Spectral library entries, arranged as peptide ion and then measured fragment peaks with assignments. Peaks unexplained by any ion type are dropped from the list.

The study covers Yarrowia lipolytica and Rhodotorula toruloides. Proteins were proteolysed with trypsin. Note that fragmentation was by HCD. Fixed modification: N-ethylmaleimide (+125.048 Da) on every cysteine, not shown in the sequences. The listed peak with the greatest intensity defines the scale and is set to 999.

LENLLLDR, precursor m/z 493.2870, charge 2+
175.119:135 y1;
200.139:51 internal NL-CO;
215.139:447 a2;
228.135:30 internal NL;
243.134:356 b2;
290.146:60 y2;
357.178:203 b3;
403.231:235 y3;
442.267:50 a4;
470.262:56 b4;
516.315:415 y4;
629.399:189 y5;
726.414:82 y6-NH3;
743.442:999 y6;
854.474:51 y7-H2O;
855.459:62 y7-NH3;
872.483:280 y7
Chance of being right: 98%

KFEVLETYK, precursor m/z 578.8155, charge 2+
120.080:150 imm. F;
129.102:943 y1-H2O;
130.086:103 y1-NH3;
136.075:193 imm. Y;
147.112:226 y1;
215.139:351 internal LE-CO;
243.134:234 internal LE;
259.142:81 b2-NH3;
276.171:105 b2;
310.173:87 y2;
411.223:180 y3;
540.266:90 y4;
570.305:498 precursor-NH3++;
653.353:222 y5;
752.418:203 y6;
847.462:105 b7;
863.457:95 y7-H2O;
881.467:618 y7;
1010.523:101 b8;
1028.535:999 y8
Chance of being right: 99%